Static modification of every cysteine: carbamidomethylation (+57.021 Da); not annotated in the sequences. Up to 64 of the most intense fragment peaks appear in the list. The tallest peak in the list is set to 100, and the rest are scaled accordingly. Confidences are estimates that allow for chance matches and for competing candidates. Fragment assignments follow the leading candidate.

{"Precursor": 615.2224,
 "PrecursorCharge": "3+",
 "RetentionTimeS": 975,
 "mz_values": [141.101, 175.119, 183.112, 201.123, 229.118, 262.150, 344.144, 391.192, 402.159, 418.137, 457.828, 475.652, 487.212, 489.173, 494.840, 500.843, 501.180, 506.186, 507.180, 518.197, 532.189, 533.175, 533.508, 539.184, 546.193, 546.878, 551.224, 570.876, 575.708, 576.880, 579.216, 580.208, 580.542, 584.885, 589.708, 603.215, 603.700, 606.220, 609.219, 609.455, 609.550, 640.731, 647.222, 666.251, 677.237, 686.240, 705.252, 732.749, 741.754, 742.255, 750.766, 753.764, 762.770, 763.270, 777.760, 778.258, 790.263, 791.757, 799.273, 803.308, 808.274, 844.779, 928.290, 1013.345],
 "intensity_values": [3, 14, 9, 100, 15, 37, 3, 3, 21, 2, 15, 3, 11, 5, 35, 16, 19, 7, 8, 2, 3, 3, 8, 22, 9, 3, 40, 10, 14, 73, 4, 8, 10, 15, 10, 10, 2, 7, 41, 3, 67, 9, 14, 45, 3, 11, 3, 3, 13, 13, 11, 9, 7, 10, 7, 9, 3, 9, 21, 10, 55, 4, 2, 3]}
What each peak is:
| m/z | ion |
|---|---|
| 175.119 | y(1) |
| 201.123 | a(2) |
| 229.118 | b(2) |
| 262.150 | y(2) |
| 344.144 | b(3) |
| 391.192 | y(3) |
| 402.159 | y(6)++ |
| 487.212 | y(8)++ |
| 500.843 | y(12)+++ |
| 501.180 | y(12)+++ 13C |
| 539.184 | y(13)+++ |
| 551.224 | y(4) |
| 576.880 | y(14)+++ |
| 589.708 | b(10)++ |
| 606.220 | y(10)++ |
| 609.219 | p-H2O+++ |
| 609.550 | p-NH3+++ |
| 647.222 | b(11)++ |
| 666.251 | y(5) |
| 677.237 | y(11)-H2O++ |
| 686.240 | y(11)++ |
| 741.754 | y(12)-H2O++ |
| 742.255 | y(12)-NH3++ |
| 750.766 | y(12)++ |
| 791.757 | b(13)++ |
| 799.273 | y(13)-H2O++ |
| 803.308 | y(6) |
| 808.274 | y(13)++ |
Peptide call: DLDECAEGLHDCESR, carrying a calcium ion in place of two protons (+37.947 Da) at an undetermined site, strong, 90%
Source protein: Fibrillin-2 (FBN2, P35556); Taxon: Homo sapiens; Precursor neutral mass: 1842.645 Da

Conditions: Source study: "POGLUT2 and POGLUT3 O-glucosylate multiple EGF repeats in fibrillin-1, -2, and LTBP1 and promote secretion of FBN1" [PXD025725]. The analysed material came from Homo sapiens. Cleaved with trypsin. Fragmentation was carried out by HCD, with Q Exactive as the instrument.